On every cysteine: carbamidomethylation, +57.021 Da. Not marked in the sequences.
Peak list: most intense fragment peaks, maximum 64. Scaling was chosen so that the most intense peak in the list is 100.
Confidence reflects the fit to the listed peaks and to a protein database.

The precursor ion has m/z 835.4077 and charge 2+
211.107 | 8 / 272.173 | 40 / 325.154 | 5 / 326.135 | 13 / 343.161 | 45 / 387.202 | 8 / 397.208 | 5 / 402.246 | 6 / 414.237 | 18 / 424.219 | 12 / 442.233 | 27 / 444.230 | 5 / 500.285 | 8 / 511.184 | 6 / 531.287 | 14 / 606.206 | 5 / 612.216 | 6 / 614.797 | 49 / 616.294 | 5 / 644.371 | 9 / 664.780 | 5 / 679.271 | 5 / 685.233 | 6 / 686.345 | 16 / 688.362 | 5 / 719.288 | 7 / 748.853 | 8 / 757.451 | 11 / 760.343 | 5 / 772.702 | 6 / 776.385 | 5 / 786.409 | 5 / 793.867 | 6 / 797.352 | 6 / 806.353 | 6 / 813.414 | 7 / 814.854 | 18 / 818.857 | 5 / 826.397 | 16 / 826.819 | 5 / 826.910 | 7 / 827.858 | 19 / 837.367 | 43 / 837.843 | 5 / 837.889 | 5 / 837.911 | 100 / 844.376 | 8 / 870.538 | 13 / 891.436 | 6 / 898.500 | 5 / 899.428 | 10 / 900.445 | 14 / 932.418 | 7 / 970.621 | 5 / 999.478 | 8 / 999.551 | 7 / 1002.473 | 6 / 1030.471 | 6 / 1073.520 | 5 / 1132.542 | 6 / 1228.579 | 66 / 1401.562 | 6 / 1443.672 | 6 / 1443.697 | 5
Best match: QVDVPTMSGNMGILAH
Reliability: 0.80
Observed mass: 1668.801 Da
Ion assignments:
899.428 → y(9)
1030.471 → y(10)
1228.579 → y(12)
614.797 → y(12) 2+
343.161 → b(3)
442.233 → b(4)
1443.697 → b(14)
211.107 → b(2)-NH3
325.154 → b(3)-H2O
326.135 → b(3)-NH3
424.219 → b(4)-H2O
414.237 → a(4)
826.397 → precursor-H2O 2+

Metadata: The material is from Adineta vaga. The sample was digested using trypsin. Run on timsTOF Pro.